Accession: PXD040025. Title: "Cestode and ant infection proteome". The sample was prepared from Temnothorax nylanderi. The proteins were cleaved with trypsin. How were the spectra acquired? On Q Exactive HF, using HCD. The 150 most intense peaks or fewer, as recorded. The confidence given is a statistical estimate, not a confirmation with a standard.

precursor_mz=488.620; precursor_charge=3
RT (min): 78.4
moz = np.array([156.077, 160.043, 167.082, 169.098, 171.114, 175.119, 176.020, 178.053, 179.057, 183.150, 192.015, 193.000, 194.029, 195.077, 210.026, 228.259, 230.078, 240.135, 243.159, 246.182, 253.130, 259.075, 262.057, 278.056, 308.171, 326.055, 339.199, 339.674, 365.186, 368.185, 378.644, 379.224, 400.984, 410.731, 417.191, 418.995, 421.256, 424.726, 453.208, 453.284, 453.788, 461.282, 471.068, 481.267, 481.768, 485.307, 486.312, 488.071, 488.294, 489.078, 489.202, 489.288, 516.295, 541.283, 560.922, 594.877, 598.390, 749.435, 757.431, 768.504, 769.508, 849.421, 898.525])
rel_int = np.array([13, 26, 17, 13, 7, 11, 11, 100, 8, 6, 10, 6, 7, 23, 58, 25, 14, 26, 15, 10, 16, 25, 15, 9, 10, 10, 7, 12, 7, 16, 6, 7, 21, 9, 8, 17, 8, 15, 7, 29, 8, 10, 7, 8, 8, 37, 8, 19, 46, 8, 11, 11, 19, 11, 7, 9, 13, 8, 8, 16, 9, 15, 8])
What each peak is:
| m/z | ion |
|---|---|
| 246.182 | y2 |
| 485.307 | y5 |
| 243.159 | y5++ |
| 598.390 | y6 |
| 768.504 | y8 |
| 453.284 | y9++ |
| 594.877 | y12++ |
| 259.075 | b2-NH3 |
| 541.283 | b5-H2O |
| 339.674 | b6-H2O++ |
| 368.185 | b7-H2O++ |
| 849.421 | b8-NH3 |
| 424.726 | b8-H2O++ |
| 481.267 | b9-H2O++ |
| 481.768 | b9-NH3++ |
| 240.135 | int. PAA |
| 308.171 | int. GIH |
| 421.256 | int. LGIH |
| 453.788 | y9++ isotope |
| 486.312 | y5 isotope |
| 769.508 | y8 isotope |
Potential peptides:
1. QM[Oxidation]LGIHGLLPAAVK, fairly high
Chemical formula: C66H114N18O17S; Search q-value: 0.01; Order taken from the database: Q1-M2, L3-I5, G7-L8, P10-A12, V13-K14